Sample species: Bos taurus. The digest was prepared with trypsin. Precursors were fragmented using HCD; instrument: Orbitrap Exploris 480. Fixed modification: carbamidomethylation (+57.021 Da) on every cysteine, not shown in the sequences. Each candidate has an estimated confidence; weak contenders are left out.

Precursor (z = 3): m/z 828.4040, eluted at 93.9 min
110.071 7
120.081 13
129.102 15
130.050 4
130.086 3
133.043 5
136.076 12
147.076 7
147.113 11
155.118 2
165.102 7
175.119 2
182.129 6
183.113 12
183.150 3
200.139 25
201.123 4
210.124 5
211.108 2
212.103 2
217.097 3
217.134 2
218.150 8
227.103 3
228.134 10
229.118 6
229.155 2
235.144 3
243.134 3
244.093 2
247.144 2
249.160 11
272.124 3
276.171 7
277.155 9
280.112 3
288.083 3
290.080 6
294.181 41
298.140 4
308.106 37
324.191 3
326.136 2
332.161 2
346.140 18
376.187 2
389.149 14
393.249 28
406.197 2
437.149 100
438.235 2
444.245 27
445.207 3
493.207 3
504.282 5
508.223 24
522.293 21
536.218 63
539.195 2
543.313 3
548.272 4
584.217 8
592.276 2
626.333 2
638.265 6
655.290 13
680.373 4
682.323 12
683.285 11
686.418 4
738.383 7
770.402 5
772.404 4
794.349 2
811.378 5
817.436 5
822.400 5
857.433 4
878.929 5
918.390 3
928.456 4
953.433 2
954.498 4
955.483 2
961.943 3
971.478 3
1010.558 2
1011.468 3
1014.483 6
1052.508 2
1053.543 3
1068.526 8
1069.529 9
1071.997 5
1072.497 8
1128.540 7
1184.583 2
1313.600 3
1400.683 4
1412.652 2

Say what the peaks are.
110.071  imm H
129.102  y1-H2O
130.086  y1-NH3
147.113  y1
200.139  a2
201.123  y2-NH3
210.124  b2-H2O
211.108  b2-NH3
218.150  y2
228.134  b2
272.124  internal GDV
288.083  internal DGD
298.140  internal PEA
324.191  b3-NH3
438.235  b4-H2O
444.245  y4
543.313  y5
680.373  y6
817.436  y7
822.400  p-H2O+++
878.929  y15++
928.456  y16++
954.498  y8
961.943  b17-H2O++
1014.483  y18++
1071.997  y19++
1072.497  y19++ M+1
1128.540  y20++
1184.583  b11
1400.683  y12

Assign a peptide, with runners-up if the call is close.
1. QVLDGDVNELTDMVHHHVPEAK [0.99]

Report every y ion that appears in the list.
y1, y2, y4, y5, y6, y7, y8, y12, y15, y16, y18, y19 and y20.

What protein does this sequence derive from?
Retinal-specific phospholipid-transporting ATPase ABCA4 (ABCA4, F1MWM0), residues 1199 to 1220.

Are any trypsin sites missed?
It has none.

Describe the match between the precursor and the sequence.
Calculation gives m/z 828.4043, hence an error of -0.4 ppm.